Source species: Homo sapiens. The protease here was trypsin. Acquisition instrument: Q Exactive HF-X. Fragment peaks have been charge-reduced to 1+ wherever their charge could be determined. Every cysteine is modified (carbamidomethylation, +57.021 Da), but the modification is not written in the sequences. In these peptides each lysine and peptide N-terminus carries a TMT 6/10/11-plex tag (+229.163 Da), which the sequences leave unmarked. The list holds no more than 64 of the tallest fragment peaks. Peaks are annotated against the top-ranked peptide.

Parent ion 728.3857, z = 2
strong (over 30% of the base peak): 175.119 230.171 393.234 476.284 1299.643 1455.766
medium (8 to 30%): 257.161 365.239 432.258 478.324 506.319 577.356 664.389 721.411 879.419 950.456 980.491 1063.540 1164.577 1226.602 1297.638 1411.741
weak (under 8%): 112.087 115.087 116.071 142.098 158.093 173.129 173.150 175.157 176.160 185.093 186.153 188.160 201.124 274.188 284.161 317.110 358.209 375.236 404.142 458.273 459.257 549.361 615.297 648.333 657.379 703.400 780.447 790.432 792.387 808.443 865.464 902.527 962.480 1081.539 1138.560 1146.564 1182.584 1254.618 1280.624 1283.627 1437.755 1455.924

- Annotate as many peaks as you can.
  y1: 175.119
y2: 274.188
y3: 375.236
y4: 476.284
y6: 648.333
y8: 792.387
y9: 879.419
y10: 950.456
y11: 1063.540
b1: 393.234
b2: 506.319
b3: 577.356
b4: 664.389
b5: 721.411
b6: 808.443
b7: 865.464
b8: 980.491
b9: 1081.539
b10: 1182.584
y1-NH3: 158.093
y2-NH3: 257.161
y3-NH3: 358.209
y4-H2O: 458.273
y4-NH3: 459.257
b5-H2O: 703.400
b6-H2O: 790.432
b8-H2O: 962.480
b10-H2O: 1164.577
a1: 365.239
a2: 478.324
a3: 549.361
a6: 780.447
precursor: 1455.766
int(TV-CO): 173.129
int(TV): 201.124
int(GSGD): 317.110
immonium R-NH3: 112.087
intact tag: 230.171

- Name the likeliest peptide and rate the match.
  {"YLASGSGDTTVR": "very high, 99%"}

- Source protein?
  Notchless protein homolog 1 (NLE1, Q9NVX2), residues 128 to 139.